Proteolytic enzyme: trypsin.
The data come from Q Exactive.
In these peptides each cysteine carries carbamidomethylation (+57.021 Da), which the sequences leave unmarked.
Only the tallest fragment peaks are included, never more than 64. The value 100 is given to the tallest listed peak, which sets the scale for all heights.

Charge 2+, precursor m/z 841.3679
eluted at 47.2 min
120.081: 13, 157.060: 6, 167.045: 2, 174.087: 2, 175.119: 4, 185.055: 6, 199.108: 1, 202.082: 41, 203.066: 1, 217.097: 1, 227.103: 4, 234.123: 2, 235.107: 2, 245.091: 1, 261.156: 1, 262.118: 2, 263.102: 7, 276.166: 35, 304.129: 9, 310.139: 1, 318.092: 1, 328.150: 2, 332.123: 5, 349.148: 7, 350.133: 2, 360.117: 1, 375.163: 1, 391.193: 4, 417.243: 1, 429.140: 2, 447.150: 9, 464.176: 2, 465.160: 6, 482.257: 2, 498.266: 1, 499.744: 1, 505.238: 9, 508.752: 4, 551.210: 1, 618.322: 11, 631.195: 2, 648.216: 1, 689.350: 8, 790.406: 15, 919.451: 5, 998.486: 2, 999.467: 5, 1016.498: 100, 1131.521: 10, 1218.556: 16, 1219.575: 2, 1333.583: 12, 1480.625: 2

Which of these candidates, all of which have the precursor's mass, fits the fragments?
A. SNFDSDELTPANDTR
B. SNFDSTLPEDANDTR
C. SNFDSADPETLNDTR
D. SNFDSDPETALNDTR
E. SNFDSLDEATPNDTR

D = SNFDSDPETALNDTR. Match counts for b and y ions: 13 for A, 11 for B, 12 for C, 17 for D and 11 for E.

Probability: 99%
Fragment ions: {"1016.498": "y9", "202.082": "b2", "276.166": "y2", "1218.556": "y11", "790.406": "y7", "120.081": "imm(F)", "1333.583": "y12", "618.322": "y5", "1131.521": "y10", "447.150": "b4-NH3", "505.238": "y4", "689.350": "y6", "263.102": "int FD", "349.148": "b3", "465.160": "int FDSD", "185.055": "b2-NH3", "332.123": "b3-NH3", "919.451": "y8", "999.467": "y9-NH3", "175.119": "y1", "508.752": "y9^2", "227.103": "int PE", "391.193": "y3", "350.133": "int FDS", "235.107": "int FD-CO", "328.150": "int PET", "998.486": "y9-H2O", "174.087": "a2", "464.176": "b4", "234.123": "int NF-CO", "262.118": "int NF", "199.108": "int PE-CO", "203.066": "int DS", "551.210": "b5", "318.092": "int DSD", "499.744": "y9-H2O^2", "310.139": "int PET-H2O"}